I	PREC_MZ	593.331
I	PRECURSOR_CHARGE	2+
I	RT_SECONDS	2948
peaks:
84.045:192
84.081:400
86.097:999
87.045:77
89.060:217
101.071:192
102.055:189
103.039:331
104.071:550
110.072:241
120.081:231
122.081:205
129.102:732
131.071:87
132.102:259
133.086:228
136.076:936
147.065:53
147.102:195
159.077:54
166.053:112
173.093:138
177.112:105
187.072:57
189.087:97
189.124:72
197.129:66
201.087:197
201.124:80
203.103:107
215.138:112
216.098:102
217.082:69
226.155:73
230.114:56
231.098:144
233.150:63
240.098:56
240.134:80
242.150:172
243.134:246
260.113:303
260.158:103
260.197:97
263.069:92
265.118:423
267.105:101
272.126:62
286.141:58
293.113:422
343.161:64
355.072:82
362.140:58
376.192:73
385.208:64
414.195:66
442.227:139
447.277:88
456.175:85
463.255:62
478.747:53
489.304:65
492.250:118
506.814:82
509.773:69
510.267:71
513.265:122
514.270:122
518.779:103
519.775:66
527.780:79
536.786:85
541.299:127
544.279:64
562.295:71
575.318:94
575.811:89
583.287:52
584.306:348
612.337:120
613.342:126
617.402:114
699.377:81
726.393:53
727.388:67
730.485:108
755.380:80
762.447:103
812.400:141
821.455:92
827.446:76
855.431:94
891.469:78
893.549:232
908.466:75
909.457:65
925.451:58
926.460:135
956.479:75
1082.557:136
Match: YEYLKTQKL 99%
Mods: none; Elemental formula: C56H88N12O16; Share of listed intensity explained: 35%; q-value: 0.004; Observed mass: 1184.647 Da; Stretches of unproven order: Y1-E2, T6-Q7
Ion assignments: imm E-H2O at 84.045 | imm K-NH3 at 84.081 | imm L/I at 86.097 | imm Q at 101.071 | imm E at 102.055 | y1 at 132.102 | imm Y at 136.076 | y2 at 260.197 | a2 at 265.118 | b2 at 293.113 | y7²⁺ at 447.277 | b3 at 456.175 | y4 at 489.304 | b8-H2O²⁺ at 518.779 | b8²⁺ at 527.780 | y5 at 617.402 | y6 at 730.485 | y7 at 893.549 | b7-H2O at 908.466 | b7 at 926.460

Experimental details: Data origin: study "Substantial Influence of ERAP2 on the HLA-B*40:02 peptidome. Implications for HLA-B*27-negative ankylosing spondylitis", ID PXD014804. Origin (species): Homo sapiens. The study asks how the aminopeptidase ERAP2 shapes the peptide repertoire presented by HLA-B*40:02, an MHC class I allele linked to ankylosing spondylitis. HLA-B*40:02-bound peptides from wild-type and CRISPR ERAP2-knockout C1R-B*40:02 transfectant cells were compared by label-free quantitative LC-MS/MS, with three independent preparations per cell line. The sample: strain: HMy2.C1R transfected with HLA-B*40:02; material: B lymphoblastoid cells; extract: HLA class I-bound peptides (W6/32 immunoaffinity, acid elution). These peptides were analyzed without prior protease digestion. Instrument and fragmentation method: Q Exactive, HCD.